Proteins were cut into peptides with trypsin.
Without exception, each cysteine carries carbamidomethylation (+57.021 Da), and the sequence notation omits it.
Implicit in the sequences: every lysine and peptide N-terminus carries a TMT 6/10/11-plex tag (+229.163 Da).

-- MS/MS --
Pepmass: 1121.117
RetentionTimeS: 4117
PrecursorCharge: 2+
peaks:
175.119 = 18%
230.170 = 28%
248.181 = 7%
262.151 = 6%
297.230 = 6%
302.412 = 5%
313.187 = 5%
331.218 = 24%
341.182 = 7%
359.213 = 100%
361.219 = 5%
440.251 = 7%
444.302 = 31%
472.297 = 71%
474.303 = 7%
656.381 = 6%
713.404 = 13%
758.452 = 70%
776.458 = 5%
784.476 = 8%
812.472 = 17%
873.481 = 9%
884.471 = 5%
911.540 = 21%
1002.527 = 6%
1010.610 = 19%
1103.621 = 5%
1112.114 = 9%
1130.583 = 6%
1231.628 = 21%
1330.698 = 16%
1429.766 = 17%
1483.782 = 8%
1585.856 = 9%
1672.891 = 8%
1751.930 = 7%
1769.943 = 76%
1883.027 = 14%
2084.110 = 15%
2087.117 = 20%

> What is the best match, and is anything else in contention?
  ELPSGVVVTQEDGNIIVSR [99%]

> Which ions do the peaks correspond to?
175.119: y1 | 230.170: tag ion | 262.151: y2 | 331.218: a1 | 341.182: PSGV internal | 359.213: b1 | 361.219: y3 | 440.251: PSGVV internal | 444.302: a2 | 472.297: b2 | 474.303: y4 | 656.381: b4 | 713.404: b5 | 758.452: y7 | 784.476: a6 | 812.472: b6 | 873.481: y8 | 911.540: b7 | 1002.527: y9 | 1010.610: b8 | 1112.114: precursor-H2O++ | 1130.583: y10 | 1231.628: y11 | 1330.698: y12 | 1429.766: y13 | 1483.782: b12 | 1585.856: y15 | 1672.891: y16 | 1751.930: y17-H2O | 1769.943: y17 | 1883.027: y18

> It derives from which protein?
Large ribosomal subunit protein uL6 (rplF, Q31L21), residues 36 to 54.